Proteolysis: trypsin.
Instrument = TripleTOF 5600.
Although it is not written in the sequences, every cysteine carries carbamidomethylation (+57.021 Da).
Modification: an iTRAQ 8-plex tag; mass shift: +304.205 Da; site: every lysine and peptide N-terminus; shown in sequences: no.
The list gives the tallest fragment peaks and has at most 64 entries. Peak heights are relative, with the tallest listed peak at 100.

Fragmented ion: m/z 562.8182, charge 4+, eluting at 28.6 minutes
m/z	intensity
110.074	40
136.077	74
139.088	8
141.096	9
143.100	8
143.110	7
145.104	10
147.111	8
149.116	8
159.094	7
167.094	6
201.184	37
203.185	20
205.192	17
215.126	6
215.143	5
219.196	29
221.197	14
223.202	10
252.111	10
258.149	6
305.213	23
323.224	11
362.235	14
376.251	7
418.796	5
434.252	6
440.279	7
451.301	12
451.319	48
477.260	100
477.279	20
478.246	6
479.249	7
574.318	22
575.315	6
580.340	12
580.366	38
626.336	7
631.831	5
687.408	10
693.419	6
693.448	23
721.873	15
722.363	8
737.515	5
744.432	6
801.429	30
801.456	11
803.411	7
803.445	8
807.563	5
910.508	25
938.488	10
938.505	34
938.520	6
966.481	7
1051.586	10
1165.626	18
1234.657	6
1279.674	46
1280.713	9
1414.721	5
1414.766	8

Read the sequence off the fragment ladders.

For precursor m/z 562.8182 and charge 4+: neutral mass 2247.244 Da.

y-ion ladder, read starting at the C-terminus, from H2O plus a proton (19.018):
y1 451.319: +432.301 = K(+304.21)
y2 580.366: +129.047 = E
y3 693.448: +113.082 = L/I
Remainder from the last y ion to MH+: 1554.80 = an unassigned stretch

b series, N-terminal residue first, counted from a proton (1.007):
b1 362.235: +361.228 = G with the terminal +304.21
b2 477.260: +115.025 = D
b3 574.318: +97.058 = P
b4 687.408: +113.090 = L/I
b5 744.432: +57.024 = G
b7 938.505: +194.073 = maybe G + H; order not shown
b8 1051.586: +113.081 = L/I
b9 1165.626: +114.040 = N
b10 1279.674: +114.048 = N

Between the cleavages of b 1279.674 and y 693.448, by the precursor mass: 276.14 = maybe L/I + Y; order not shown

Result: GDPLG<gap 194.073>LNN<gap 276.14>LEK, incomplete where a mass is shown. I and L are not distinguished.

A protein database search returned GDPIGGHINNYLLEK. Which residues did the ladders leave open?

The gap of 194.073 is GH, calculated 194.080.
The gap of 276.14 is YL, calculated 276.147.
The whole peptide comes to 2247.247 Da, against 2247.244 measured.

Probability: 0.99
Fragment assignments:
110.074 → imm. H
136.077 → imm. Y
252.111 → internal GGH
305.213 → intact tag
362.235 → b1
451.319 → y1
477.260 → b2
574.318 → b3
580.366 → y2
631.831 → b10-NH3 2+
687.408 → b4
693.448 → y3
721.873 → b11 2+
744.432 → b5
801.429 → b6
910.508 → a7
938.505 → b7
1051.586 → b8
1165.626 → b9
1279.674 → b10